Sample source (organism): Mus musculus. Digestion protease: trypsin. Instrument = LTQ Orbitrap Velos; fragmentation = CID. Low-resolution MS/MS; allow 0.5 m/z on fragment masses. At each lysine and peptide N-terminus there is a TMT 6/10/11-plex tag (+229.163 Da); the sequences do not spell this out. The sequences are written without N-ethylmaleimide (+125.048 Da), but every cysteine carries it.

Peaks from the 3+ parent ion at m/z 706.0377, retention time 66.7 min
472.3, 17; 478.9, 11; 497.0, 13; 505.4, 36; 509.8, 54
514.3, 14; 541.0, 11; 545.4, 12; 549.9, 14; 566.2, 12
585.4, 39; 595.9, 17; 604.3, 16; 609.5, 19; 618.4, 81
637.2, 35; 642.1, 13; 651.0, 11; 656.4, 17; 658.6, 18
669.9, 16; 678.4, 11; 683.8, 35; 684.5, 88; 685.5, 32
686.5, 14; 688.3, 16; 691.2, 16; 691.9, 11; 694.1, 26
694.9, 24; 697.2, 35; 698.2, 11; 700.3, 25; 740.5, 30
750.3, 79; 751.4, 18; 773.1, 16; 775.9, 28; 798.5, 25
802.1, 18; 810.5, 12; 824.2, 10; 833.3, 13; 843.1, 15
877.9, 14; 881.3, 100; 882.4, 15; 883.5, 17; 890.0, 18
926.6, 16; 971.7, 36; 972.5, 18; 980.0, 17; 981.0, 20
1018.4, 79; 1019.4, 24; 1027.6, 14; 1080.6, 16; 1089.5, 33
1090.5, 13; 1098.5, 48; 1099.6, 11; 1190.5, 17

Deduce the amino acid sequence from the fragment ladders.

The neutral mass of the precursor (m/z 706.0377, 3+) is 2115.091 Da.

Reading the y ions from the C-terminus, with water plus a proton (19.018) as the start:
y 566.2: +547.2 = a stretch that the mass alone does not identify
y 637.2: +71.0 = A
y 750.3: +113.1 = L/I
y 881.3: +131.0 = M
y 1018.4: +137.1 = H
y 1089.5: +71.1 = A
y 1190.5: +101.0 = T
Subtracting the last y ion from MH+: 925.6 = a stretch that the mass alone does not identify

b series read N-terminus first; origin at a proton (1.007):
b2 472.3: +471.3 = maybe E + L/I, or N + Q, after taking off the terminal +229.16; order not shown
b3 585.4: +113.1 = L/I
b4 684.5: +99.1 = V
b5 798.5: +114.0 = N
b6 926.6: +128.1 = Q
b7 1027.6: +101.0 = T
b8 1098.5: +70.9 = A

Reading, N- to C-terminus: <471.3>LVNQTAHMLA<547.2> (unresolved stretches are given as masses). L stands for leucine or isoleucine, which have the same mass.

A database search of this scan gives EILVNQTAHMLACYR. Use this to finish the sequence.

471.3 = (tmt)-EI (calculated 471.290)
547.2 = C(nem)YR (calculated 547.221)
Its calculated mass is 2115.081 Da, and the precursor gives 2115.091.

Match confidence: 0.99
Identified fragments: 881.3 (y6), 684.5 (b4), 618.4 (b9++), 1018.4 (y7), 750.3 (y5), 509.8 (y7++), 1098.5 (b8), 585.4 (b3), 505.4 (b7-H2O++), 971.7 (b14++), 683.8 (b10++), 637.2 (y4), 1089.5 (y8), 685.5 (b4 isotope), 740.5 (b11++), 775.9 (b12++), 700.3 (precursor-H2O+++), 798.5 (b5), 1019.4 (y7 isotope), 609.5 (b9-H2O++), 751.4 (y5 isotope), 890.0 (b13++), 595.9 (y9++), 1190.5 (y9), 472.3 (b2), 656.4 (a4), 926.6 (b6), 882.4 (y6 isotope), 1027.6 (b7), 549.9 (b8++), 514.3 (b7++), 1090.5 (y8 isotope), 545.4 (y8++), 566.2 (y3), 1099.6 (b8 isotope)